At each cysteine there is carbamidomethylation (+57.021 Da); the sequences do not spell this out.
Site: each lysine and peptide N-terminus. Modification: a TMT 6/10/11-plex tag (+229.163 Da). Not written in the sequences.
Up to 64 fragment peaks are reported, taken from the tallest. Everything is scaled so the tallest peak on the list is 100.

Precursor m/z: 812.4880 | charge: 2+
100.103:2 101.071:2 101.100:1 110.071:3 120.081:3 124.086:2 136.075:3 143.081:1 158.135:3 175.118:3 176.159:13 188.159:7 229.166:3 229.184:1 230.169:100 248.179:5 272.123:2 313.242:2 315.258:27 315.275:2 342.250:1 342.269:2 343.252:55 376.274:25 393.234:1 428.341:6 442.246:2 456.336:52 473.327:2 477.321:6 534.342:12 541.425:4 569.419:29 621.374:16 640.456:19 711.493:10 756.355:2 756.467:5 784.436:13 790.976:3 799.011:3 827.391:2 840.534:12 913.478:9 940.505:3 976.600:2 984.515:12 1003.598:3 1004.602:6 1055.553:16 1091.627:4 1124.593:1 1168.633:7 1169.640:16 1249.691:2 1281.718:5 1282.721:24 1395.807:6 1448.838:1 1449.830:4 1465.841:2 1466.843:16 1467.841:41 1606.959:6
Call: ILIAAEYSGTK [almost certain]
Formula: C69[13C]8H128N14[15N]2O21 | Theoretical neutral mass: 1622.9649 Da | Precursor mass error: -2.1 ppm | Backbone bonds with an ion: 10 of 10 | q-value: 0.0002 | Protein match: Elongation factor 1-gamma (NEMVEDRAFT_v1g178546, A7RIW1) | Residues: 18-28 | Taxon: Nematostella vectensis
Peak annotations:
100.103 2 n/a
101.071 2 n/a
101.100 1 n/a
110.071 3 n/a
120.081 3 n/a
124.086 2 n/a
136.075 3 immonium Y
143.081 1 internal AA
158.135 3 n/a
175.118 3 n/a
176.159 13 n/a
188.159 7 n/a
229.166 3 n/a
229.184 1 n/a
230.169 100 tag ion
248.179 5 n/a
272.123 2 internal AAE
313.242 2 n/a
315.258 27 a1
315.275 2 n/a
342.250 1 n/a
342.269 2 n/a
343.252 55 b1
376.274 25 y1
393.234 1 n/a
428.341 6 a2
442.246 2 n/a
456.336 52 b2
473.327 2 n/a
477.321 6 y2
534.342 12 y3
541.425 4 a3
569.419 29 b3
621.374 16 y4
640.456 19 b4
711.493 10 b5
756.355 2 n/a
756.467 5 n/a
784.436 13 y5
790.976 3 n/a
799.011 3 n/a
827.391 2 n/a
840.534 12 b6
913.478 9 y6
940.505 3 n/a
976.600 2 n/a
984.515 12 y7
1003.598 3 b7
1004.602 6 n/a
1055.553 16 y8
1091.627 4 n/a
1124.593 1 n/a
1168.633 7 y9
1169.640 16 n/a
1249.691 2 n/a
1281.718 5 y10
1282.721 24 n/a
1395.807 6 n/a
1448.838 1 n/a
1449.830 4 n/a
1465.841 2 n/a
1466.843 16 n/a
1467.841 41 n/a
1606.959 6 n/a

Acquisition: The specimen is from Nematostella vectensis. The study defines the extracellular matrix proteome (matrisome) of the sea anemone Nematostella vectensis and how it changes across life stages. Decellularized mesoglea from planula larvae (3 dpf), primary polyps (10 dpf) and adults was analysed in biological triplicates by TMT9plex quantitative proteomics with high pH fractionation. Conditions of this sample: material: decellularized mesoglea (extracellular matrix). The digest was prepared with trypsin. Recorded on Q Exactive.